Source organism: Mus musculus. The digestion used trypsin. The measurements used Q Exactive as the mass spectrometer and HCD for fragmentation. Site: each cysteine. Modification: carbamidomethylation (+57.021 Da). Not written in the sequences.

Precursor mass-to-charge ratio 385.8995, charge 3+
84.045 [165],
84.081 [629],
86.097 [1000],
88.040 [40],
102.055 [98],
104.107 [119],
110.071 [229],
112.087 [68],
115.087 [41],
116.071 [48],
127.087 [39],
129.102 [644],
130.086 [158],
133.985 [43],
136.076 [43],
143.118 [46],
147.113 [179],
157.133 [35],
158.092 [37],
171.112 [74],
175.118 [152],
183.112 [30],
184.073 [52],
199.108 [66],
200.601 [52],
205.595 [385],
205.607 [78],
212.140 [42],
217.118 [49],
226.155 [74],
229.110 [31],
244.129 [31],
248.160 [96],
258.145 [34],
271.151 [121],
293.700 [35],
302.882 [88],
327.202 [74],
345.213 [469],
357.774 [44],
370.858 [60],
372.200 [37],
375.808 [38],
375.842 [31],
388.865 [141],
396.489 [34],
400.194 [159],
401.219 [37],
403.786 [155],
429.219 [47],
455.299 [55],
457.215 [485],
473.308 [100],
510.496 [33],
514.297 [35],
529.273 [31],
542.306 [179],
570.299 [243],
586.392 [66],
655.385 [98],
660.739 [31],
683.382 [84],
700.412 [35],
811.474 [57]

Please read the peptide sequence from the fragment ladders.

With a charge of 3+, the precursor at m/z 385.8995 amounts to 1154.677 Da as a neutral molecule.

y ions in order from the C-terminus, measured from water plus a proton (19.018):
y1 147.113: +128.095 = K
y2 248.160: +101.047 = T
y3 345.213: +97.053 = P
y4 473.308: +128.095 = K
y5 586.392: +113.084 = L/I
What remains between the final y ion and the whole peptide (MH+)? 569.29 = an unresolved gap

With a proton (1.007) as the starting point, the b ladder from the N-terminus reads:
b2 271.151: +270.144 = a mass that would fit N + R
b3 400.194: +129.043 = E
b4 457.215: +57.021 = G
b5 570.299: +113.084 = L/I
b6 683.382: +113.083 = L/I
b7 811.474: +128.092 = K
Last b ion to MH+ minus water: 326.20 = an unresolved gap

Combined: [gap 270.144]EGLLKPTK. These steps give only the mass of each gap. Any L could be I.

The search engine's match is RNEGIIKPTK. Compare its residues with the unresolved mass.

- RN: calculated 270.144, observed 270.144
Whole peptide: calculated 1154.677 Da, measured 1154.677.

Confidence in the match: 99%
Interpreted peaks:
- y1, 147.113
- y2, 248.160
- y3, 345.213
- y4, 473.308
- y5, 586.392
- y5++, 293.700
- b2, 271.151
- b3, 400.194
- b3++, 200.601
- b4, 457.215
- b4++, 229.110
- b5, 570.299
- b6, 683.382
- b7, 811.474
- y1-H2O, 129.102
- y1-NH3, 130.086
- y2-NH3++, 116.071
- y3-H2O, 327.202
- y4-H2O, 455.299
- a3, 372.200
- a4, 429.219
- a5, 542.306
- a6, 655.385
- int(GI-CO), 143.118
- int(GI), 171.112
- int(PT), 199.108
- int(KP), 226.155
- E-H2O immonium, 84.045
- K-NH3 immonium, 84.081
- L/I immonium, 86.097
- E immonium, 102.055
- R-NH3 immonium, 112.087